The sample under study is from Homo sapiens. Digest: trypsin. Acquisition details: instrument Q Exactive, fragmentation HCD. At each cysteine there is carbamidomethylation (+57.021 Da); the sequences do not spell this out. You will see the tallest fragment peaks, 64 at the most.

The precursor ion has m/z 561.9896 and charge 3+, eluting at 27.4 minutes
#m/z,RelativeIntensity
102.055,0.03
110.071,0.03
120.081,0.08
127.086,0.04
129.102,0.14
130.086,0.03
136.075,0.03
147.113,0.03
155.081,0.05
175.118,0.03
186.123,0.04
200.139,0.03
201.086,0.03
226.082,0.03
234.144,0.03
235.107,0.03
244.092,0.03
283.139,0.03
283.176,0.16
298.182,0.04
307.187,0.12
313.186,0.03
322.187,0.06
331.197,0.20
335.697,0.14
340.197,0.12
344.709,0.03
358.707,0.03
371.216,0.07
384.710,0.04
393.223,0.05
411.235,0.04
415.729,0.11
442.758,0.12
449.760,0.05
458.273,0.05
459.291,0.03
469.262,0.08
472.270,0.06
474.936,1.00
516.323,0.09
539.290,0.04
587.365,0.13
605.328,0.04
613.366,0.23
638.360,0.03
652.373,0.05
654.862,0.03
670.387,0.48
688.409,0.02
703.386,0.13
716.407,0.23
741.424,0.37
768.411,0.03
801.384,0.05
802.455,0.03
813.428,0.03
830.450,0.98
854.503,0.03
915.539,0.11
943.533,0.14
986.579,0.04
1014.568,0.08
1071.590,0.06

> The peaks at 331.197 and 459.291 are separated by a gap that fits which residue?
Taking the difference yields 128.094, in agreement with lysine (K), residue mass 128.095.

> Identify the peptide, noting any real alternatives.
FRVLAENLAGPGKPSK (prob. 99%)

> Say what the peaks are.
830.450: b7
670.387: y7
741.424: y8
716.407: b6
613.366: y6
331.197: y3
283.176: int PGK
943.533: b8
129.102: y1-H2O
335.697: y7^2+
587.365: b5
307.187: y6^2+
340.197: int GPGK
415.729: b7^2+
915.539: a8
516.323: b4
120.081: imm. F
1014.568: b9
371.216: y8^2+
1071.590: b10
472.270: b8^2+
155.081: int GP
652.373: y7-H2O
127.086: int GP-CO
986.579: a9
186.123: int GK
298.182: y6-H2O^2+
147.113: y1
102.055: imm. E
813.428: b7-NH3
802.455: a7
234.144: y2
283.139: int AGPG
358.707: b6^2+
854.503: y9
130.086: y1-NH3
244.092: int EN
226.082: int EN-H2O
459.291: y4
201.086: int AE
313.186: y3-H2O
688.409: a6